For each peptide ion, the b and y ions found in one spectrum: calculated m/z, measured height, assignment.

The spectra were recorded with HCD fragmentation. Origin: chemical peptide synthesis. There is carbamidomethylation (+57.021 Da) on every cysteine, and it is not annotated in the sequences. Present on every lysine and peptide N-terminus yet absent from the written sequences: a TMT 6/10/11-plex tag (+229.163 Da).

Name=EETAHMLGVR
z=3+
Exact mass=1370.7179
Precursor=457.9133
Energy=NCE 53
#mass Abundance label
175.12 0.690 y1
274.19 0.040 y2
359.21 0.860 b1
444.29 0.200 y4
488.26 1.000 b2
575.33 0.140 y5
589.30 0.460 b3
660.34 0.130 b4
712.39 0.010 y6
//

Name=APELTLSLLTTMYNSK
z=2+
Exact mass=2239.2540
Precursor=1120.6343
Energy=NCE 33
#mass Abundance label
301.21 1.000 b1
376.28 0.320 y1
463.31 0.230 y2
527.30 0.350 b3
577.35 0.260 y3
740.41 0.280 y4
741.43 0.370 b5
854.52 0.200 b6
871.45 0.210 y5
941.55 0.240 b7
970.53 0.120 y15^2+
972.50 0.270 y6
1054.63 0.150 b8
1073.55 0.410 y7
1167.72 0.170 b9
1186.63 0.310 y8
1268.77 0.070 b10
1299.72 0.110 y9
1386.75 0.230 y10
1499.83 0.100 y11
1500.85 0.070 b12
1600.88 0.070 y12
1940.06 0.070 y15
//

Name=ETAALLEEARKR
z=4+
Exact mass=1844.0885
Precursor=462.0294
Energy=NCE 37
#mass Abundance label
175.12 0.090 y1
253.84 0.070 y4^3+
266.69 0.010 y2^2+
296.86 0.030 y5^3+
339.87 0.010 y6^3+
359.21 0.100 b1
377.57 0.070 y7^3+
380.26 0.110 y4^2+
415.26 0.060 y8^3+
438.94 0.020 y9^3+
444.78 0.140 y5^2+
460.26 0.330 b2
462.62 0.010 y10^3+
496.30 0.010 y11^3+
509.30 0.430 y6^2+
531.30 0.720 b3
532.38 0.010 y2
557.67 0.020 b11^3+
565.85 0.670 y7^2+
602.33 1.000 b4
622.39 0.250 y8^2+
657.91 0.120 y9^2+
693.42 0.040 y10^2+
715.42 0.310 b5
743.95 0.050 y11^2+
828.50 0.020 b6
957.55 0.040 b7
//

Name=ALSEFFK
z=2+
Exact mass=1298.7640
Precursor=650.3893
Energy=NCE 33
#mass Abundance label
301.21 1.000 b1
376.28 0.610 y1
414.29 0.750 b2
501.32 0.310 b3
523.34 0.450 y2
630.37 0.690 b4
670.41 0.660 y3
777.43 0.410 b5
799.46 0.260 y4
886.49 0.600 y5
924.50 0.210 b6
999.57 0.390 y6
//

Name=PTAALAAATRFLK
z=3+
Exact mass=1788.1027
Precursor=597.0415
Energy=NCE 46
#mass Abundance label
376.28 0.860 y1
396.77 0.050 y4^2+
428.27 0.190 b2
447.29 0.050 y5^2+
489.36 0.420 y2
499.31 0.500 b3
518.33 0.030 y7^2+
553.85 0.070 y8^2+
570.34 1.000 b4
577.35 0.090 b10^2+
636.43 0.510 y3
645.91 0.080 y10^2+
650.88 0.050 b11^2+
681.43 0.080 y11^2+
683.43 0.720 b5
731.95 0.100 y12^2+
754.47 0.520 b6
792.53 0.030 y4
825.50 0.230 b7
893.58 0.050 y5
896.54 0.080 b8
964.61 0.060 y6
997.59 0.050 b9
1035.65 0.140 y7
1106.69 0.140 y8
1219.77 0.100 y9
1290.81 0.080 y10
1361.85 0.040 y11
//

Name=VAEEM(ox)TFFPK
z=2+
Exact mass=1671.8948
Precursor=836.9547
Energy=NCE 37
#mass Abundance label
329.24 0.310 b1
376.28 0.140 y1
400.28 0.180 b2
473.33 1.000 y2
529.32 0.230 b3
620.40 0.200 y3
658.36 0.230 b4
767.47 0.170 y4
868.51 0.060 y5
906.44 0.040 b6
1053.51 0.030 b7
1200.58 0.020 b8
//

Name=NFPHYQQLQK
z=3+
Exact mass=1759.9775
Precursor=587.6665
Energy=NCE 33
#mass Abundance label
252.67 0.010 y2^2+
344.21 0.100 b1
363.20 0.880 b4^2+
376.28 0.340 y1
437.27 0.010 y5^2+
444.73 0.290 b5^2+
491.28 0.540 b2
504.33 0.560 y2
508.76 0.510 b6^2+
518.80 0.020 y6^2+
572.79 0.450 b7^2+
587.33 0.520 y7^2+
588.33 1.000 b3
617.42 0.510 y3
629.33 0.100 b8^2+
635.86 0.040 y8^2+
693.36 0.030 b9^2+
709.39 0.020 y9^2+
725.39 0.420 b4
745.48 0.340 y4
873.54 0.190 y5
888.46 0.080 b5
1016.52 0.040 b6
1036.60 0.080 y6
//

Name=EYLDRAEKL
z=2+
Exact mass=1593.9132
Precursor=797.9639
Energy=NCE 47
#mass Abundance label
359.21 1.000 b1
423.27 0.120 y5^2+
489.36 0.200 y2
522.28 0.680 b2
618.40 0.080 y3
635.36 0.260 b3
689.44 0.240 y4
750.39 0.640 b4
845.54 0.100 y5
906.49 0.070 b5
1106.57 0.100 b7
//

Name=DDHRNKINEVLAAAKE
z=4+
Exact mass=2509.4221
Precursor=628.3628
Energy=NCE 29
#mass Abundance label
148.06 0.040 y1
345.20 0.070 b1
460.22 0.590 b2
505.32 0.100 y2
527.62 0.110 b9^3+
560.65 0.140 b10^3+
576.36 0.150 y3
587.34 0.030 y9^2+
598.34 0.250 b11^3+
612.85 0.040 b6^2+
622.02 0.310 b12^3+
645.70 0.150 b13^3+
647.39 0.160 y4
669.39 0.070 b7^2+
684.41 1.000 y14^3+
718.43 0.140 y5
722.75 0.020 y15^3+
790.93 0.030 b9^2+
831.51 0.060 y6
840.47 0.060 b10^2+
897.01 0.030 b11^2+
932.53 0.020 b12^2+
//

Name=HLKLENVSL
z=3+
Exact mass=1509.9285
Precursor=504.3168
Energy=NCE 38
#mass Abundance label
110.07 0.020 imm. H
132.10 0.120 y1
184.12 0.010 b1^2+
219.13 0.170 y2
367.23 0.110 b1
419.29 0.350 b3^2+
475.83 0.120 b4^2+
480.31 0.030 b2
540.35 0.350 b5^2+
597.37 1.000 b6^2+
646.91 0.100 b7^2+
690.42 0.030 b8^2+
//

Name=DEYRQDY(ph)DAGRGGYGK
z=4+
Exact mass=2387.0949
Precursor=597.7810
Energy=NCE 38
#mass Abundance label
298.68 0.040 y3^2+
345.20 0.220 b1
376.28 0.070 y1
397.21 0.230 b4^2+
433.30 0.430 y2
433.76 0.040 y6^2+
461.24 0.070 b5^2+
462.27 0.130 y7^2+
474.24 0.420 b2
497.79 1.000 y8^2+
518.75 0.440 b6^2+
555.30 0.150 y9^2+
560.24 0.140 b11^3+
584.61 0.030 y13^3+
596.36 0.100 y3
637.30 0.170 b3
638.96 0.370 y14^3+
640.26 0.060 b7^2+
653.38 0.080 y4
671.62 0.020 b15^3+
676.81 0.310 y10^2+
681.98 0.090 y15^3+
697.78 0.490 b8^2+
710.40 0.250 y5
733.30 0.110 b9^2+
734.33 0.170 y11^2+
761.81 0.080 b10^2+
793.40 0.020 b4
//

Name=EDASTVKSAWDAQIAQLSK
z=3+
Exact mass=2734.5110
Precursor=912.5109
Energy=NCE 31
#mass Abundance label
359.21 0.080 b1
376.28 0.180 y1
463.31 0.340 y2
474.24 0.260 b2
545.28 0.040 b3
576.39 0.240 y3
595.35 0.160 b7^2+
632.31 0.020 b4
638.86 0.100 b8^2+
674.38 0.240 b9^2+
704.45 0.240 y4
733.36 0.040 b5
767.42 0.200 b10^2+
775.49 0.500 y5
824.93 1.000 b11^2+
832.42 0.040 b6
860.45 0.240 b12^2+
888.57 0.200 y6
924.48 0.620 b13^2+
952.55 0.060 y13^2+
981.02 0.480 b14^2+
1002.09 0.020 y14^2+
1016.54 0.300 b15^2+
1052.61 0.020 y15^2+
1080.57 0.260 b16^2+
1087.67 0.420 y8
1096.13 0.040 y16^2+
1131.65 0.220 y17^2+
1137.11 0.160 b17^2+
1180.63 0.080 b18^2+
1189.16 0.060 y18^2+
1189.68 0.120 b7
1202.69 0.120 y9
1388.77 0.060 y10
1459.81 0.020 y11
1546.84 0.040 y12
//